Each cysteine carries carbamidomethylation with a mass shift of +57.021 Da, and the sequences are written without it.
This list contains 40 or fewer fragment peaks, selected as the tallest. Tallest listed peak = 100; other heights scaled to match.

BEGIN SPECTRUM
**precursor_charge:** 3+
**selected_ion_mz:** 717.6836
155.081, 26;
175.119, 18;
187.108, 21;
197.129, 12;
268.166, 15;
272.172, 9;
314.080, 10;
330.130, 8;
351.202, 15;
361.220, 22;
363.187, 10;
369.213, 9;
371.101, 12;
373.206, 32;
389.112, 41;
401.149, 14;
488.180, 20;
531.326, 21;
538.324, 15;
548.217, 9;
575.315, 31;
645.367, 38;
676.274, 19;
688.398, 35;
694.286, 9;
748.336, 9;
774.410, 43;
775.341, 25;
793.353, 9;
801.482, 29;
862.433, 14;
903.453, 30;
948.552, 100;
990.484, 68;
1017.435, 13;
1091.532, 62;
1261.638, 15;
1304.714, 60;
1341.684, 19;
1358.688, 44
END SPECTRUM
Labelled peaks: 175.119 y1 +R, 361.220 y3 +SV, 531.326 y5 +GL, 645.367 y6 +N, 774.410 y7 +E, 903.453 y8 +E, 990.484 y9 +S, 1091.532 y10 +T, 1261.638 y12 +GL, 1358.688 y13 +P, 694.286 b6, 793.353 b7 +V, 401.149 b4-NH3, 548.217 b5-NH3, 676.274 b6-H2O, 775.341 b7-H2O, 155.081 int(PG), 187.108 int(SV), 197.129 int(VP), 268.166 int(PGL), 369.213 int(PGLT)
What it could be:
1. QTMGFEVPGLTSEENGLSVR [very strong, 99%]
Error: -1.1 ppm | Explained intensity: 52% | Backbone bonds with an ion: 11 of 19 | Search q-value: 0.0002 | Protein's organism: Mus musculus | Measured neutral mass: 2150.029 Da

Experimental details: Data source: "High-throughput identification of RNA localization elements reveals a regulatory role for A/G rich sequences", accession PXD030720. The sample comes from Mus musculus. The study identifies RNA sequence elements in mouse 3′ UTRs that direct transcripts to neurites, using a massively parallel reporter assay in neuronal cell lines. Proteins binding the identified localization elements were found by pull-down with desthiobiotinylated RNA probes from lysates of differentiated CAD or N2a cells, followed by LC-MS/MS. Conditions of this sample: material: RNA pull-down eluate from differentiated neuronal cell lysate; extract: desthiobiotinylated RNA affinity purification. Protein cleavage by trypsin. The mass spectrometer was Q Exactive HF. Charge deconvolution was applied to those fragments whose charge was readable.